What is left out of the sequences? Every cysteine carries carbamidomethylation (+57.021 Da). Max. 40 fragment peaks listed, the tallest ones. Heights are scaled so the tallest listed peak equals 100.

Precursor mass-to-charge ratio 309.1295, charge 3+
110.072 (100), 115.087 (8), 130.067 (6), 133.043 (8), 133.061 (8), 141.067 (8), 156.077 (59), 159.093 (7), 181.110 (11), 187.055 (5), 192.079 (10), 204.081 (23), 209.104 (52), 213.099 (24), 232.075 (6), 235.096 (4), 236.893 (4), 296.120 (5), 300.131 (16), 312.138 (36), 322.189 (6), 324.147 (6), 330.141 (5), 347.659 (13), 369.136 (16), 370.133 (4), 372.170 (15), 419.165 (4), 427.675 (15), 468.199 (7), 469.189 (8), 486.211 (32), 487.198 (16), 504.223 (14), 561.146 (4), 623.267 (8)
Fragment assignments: 156.077 -> y1 +H, 213.099 -> y2 +G, 300.131 -> y3 +S, 486.211 -> y4 +W, 623.267 -> y5 +H, 312.138 -> y5(2+), 347.659 -> y6(2+) +A, 427.675 -> y7(2+) +C, 232.075 -> b2 +AC, 468.199 -> y4-18, 204.081 -> a2, 181.110 -> int. AH-28, 209.104 -> int. AH, 324.147 -> int. HW, 369.136 -> int. CAH, 110.072 -> imm H, 133.043 -> imm C(cam), 159.093 -> imm W
Best hit: ACAHWSGH
Est. probability: 99%
Modifications: only the fixed ones
Matched intensity: 77%
Cleavages seen: 7 of 7
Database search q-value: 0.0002
From protein: Uromodulin (UMOD, P07911)
Residues: 247-254
Precursor neutral mass: 924.367 Da
Residues the ladder does not order: none

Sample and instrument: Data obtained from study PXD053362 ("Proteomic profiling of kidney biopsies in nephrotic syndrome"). Origin (species): Homo sapiens. Recorded for this sample: material: laser-microdissected kidney biopsy tissue (FFPE); clinical group: idiopathic nephrotic syndrome. Digested with trypsin. Instrument = Orbitrap Exploris 480; fragmentation = HCD.